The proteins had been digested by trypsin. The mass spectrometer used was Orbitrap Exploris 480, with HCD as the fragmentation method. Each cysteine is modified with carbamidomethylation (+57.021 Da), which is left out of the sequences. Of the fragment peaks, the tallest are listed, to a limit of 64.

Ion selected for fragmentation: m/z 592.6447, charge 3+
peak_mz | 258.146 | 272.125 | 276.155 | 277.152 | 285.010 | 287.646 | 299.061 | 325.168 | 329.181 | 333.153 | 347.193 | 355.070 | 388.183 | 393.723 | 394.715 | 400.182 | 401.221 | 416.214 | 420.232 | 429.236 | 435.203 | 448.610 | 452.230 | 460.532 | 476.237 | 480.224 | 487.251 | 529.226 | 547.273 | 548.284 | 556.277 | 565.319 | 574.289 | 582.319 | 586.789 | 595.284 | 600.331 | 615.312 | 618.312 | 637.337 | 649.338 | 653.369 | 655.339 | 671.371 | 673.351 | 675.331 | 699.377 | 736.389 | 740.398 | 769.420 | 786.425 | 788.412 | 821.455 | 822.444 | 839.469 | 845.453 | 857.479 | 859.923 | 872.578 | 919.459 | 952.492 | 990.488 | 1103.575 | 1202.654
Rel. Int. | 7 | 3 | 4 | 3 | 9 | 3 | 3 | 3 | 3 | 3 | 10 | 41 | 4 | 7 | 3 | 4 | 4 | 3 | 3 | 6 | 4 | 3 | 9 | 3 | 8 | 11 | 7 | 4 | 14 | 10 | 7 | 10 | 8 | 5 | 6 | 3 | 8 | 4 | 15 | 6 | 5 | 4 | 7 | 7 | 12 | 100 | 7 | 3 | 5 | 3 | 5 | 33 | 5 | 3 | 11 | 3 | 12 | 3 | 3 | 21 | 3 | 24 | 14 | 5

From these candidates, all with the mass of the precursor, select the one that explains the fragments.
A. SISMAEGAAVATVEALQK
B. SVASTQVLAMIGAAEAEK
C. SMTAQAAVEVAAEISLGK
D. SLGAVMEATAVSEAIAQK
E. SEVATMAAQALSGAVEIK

(B)

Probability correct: 0.99
Fragment matches: {"b3": 258.15, "int AAE": 272.13, "y2": 276.16, "y3-H2O": 329.18, "y3": 347.19, "int ASTQ": 388.18, "y8++": 394.72, "int STQV": 416.21, "y4": 476.24, "y5": 547.27, "b6-H2O": 556.28, "b6": 574.29, "y6": 618.31, "b7-H2O": 655.34, "b7": 673.35, "y7": 675.33, "b8-NH3": 769.42, "b8": 786.43, "y8": 788.41, "b9-H2O": 839.47, "b9": 857.48, "y9": 919.46, "y10": 990.49, "y11": 1103.58, "y12": 1202.65}